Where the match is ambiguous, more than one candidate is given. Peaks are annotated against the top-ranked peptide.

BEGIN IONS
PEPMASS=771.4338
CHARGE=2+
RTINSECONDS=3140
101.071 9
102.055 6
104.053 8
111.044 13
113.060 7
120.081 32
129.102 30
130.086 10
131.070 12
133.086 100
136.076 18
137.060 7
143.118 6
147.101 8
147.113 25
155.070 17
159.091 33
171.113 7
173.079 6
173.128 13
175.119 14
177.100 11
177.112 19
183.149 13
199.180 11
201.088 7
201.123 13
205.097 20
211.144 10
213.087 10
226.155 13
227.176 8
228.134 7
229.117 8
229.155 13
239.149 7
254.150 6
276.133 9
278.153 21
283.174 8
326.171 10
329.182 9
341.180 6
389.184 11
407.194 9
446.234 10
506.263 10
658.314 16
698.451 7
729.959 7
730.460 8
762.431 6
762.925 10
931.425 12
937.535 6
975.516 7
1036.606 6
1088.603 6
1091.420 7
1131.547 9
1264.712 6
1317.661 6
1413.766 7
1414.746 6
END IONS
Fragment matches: Q immonium 101.071; E immonium 102.055; M immonium 104.053; y1-H2O 129.102; y1-NH3 130.086; y1 147.113; b2 226.155; y2 278.153; int PDI 326.171; b3 341.180; y3-H2O 389.184; y3 407.194; y4 506.263; parent-H2O++ 762.431; parent-NH3++ 762.925; b8 937.535; y8 975.516; b9 1036.606; y9 1088.603; b11 1264.712; y12 1413.766
Candidates, best first: {"KPDILEQLVVEMK": "99%"}
Chemical formula: C69H120N16O21S
Explained intensity: 28%
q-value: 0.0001
Observed mass: 1540.853 Da

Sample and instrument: Sample origin: Arabidopsis thaliana. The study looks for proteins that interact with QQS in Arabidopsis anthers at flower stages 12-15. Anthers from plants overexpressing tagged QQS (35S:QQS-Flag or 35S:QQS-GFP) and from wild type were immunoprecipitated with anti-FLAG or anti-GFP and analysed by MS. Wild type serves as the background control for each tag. Sample conditions: material: anthers; time: flower stage 12-15; genotype: QQS overexpression (35S:QQS-Flag); extract: anti-FLAG immunoprecipitation. The digestion used trypsin. Tandem mass spectra were obtained on LTQ by means of HCD fragmentation.